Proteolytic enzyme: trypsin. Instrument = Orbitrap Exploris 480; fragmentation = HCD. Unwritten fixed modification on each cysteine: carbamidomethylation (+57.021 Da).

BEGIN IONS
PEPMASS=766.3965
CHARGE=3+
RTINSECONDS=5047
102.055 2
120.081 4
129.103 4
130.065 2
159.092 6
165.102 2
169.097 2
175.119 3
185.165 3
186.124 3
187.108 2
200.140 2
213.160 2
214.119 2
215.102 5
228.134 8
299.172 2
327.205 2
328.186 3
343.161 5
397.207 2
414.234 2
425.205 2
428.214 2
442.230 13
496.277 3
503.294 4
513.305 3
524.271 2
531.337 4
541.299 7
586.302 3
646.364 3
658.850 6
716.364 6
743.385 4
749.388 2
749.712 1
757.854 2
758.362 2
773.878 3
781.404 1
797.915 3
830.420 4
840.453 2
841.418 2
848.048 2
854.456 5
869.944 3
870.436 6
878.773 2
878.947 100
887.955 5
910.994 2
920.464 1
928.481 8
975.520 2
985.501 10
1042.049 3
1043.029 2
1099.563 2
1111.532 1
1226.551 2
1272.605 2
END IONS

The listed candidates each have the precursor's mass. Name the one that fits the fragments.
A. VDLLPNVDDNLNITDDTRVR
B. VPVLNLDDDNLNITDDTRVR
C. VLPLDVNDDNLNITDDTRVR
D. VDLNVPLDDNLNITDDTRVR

D

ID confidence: secure
Explained peaks:
175.12 → y1
186.12 → internal-NV-CO
187.11 → a2
200.14 → internal-LN-CO
214.12 → internal-NV
215.10 → b2
228.13 → internal-LN
327.21 → internal-LNV
328.19 → b3
343.16 → internal-DLN
414.23 → a4
425.21 → b4-NH3
442.23 → b4
513.31 → a5
524.27 → b5-NH3
531.34 → y4
541.30 → b5
646.36 → y5
658.85 → y11^2+
716.36 → y12^2+
743.39 → y6-H2O
773.88 → y13^2+
830.42 → y14^2+
869.94 → y15-H2O^2+
870.44 → y15-NH3^2+
878.95 → y15^2+
928.48 → y16^2+
975.52 → y8
985.50 → y17^2+
1042.05 → y18^2+
1099.56 → y19^2+